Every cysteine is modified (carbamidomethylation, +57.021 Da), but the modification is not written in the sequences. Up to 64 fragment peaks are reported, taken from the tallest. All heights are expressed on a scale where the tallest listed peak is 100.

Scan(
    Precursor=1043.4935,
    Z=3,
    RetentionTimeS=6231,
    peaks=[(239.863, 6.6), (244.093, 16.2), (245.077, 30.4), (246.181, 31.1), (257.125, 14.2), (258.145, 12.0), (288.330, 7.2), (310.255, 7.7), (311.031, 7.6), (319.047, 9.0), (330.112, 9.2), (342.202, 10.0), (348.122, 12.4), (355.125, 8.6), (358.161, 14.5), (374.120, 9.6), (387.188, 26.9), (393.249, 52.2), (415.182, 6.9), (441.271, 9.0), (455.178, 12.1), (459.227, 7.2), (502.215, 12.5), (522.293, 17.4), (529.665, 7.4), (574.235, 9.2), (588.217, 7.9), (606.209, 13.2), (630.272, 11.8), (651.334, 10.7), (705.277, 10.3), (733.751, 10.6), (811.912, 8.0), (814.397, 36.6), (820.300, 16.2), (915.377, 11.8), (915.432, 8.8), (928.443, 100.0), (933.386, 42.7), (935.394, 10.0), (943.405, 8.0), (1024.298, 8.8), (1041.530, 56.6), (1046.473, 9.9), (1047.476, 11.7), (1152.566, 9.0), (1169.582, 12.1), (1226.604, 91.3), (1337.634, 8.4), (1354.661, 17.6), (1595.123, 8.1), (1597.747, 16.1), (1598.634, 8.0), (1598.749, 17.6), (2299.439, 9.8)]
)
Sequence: MTDEEVDLLVSGLEDQQGQINYEEFVK (0.99)
Modifications: none | Chemical formula: C135H210N32O51S | Theoretical neutral mass: 3127.4543 Da | Precursor error: +1.4 ppm | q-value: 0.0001
Peak assignments: 246.181: y2 +VK; 393.249: y3 +F; 522.293: y4 +E; 651.334: y5 +E; 814.397: y6 +Y; 928.443: y7 +N; 1041.530: y8 +I; 1169.582: y9 +Q; 1226.604: y10 +G; 1354.661: y11 +Q; 1597.747: y13 +DQ; 348.122: b3 +MTD; 606.209: b5 +EE; 705.277: b6 +V; 820.300: b7 +D; 933.386: b8 +L; 1046.473: b9 +L; 1152.566: y9-NH3; 1337.634: y11-NH3; 330.112: b3-H2O; 915.377: b8-H2O; 244.093: int. DQ; 245.077: int. DE; 257.125: int. QQ; 258.145: int. SGL; 342.202: int. DLL; 358.161: int. EEV; 374.120: int. DEE; 387.188: int. SGLE; 415.182: int. GLED; 441.271: int. VDLL; 1047.476: b9 iso1; 1598.749: y13 iso1

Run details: Proteins were proteolysed with trypsin. The instrument was Q Exactive.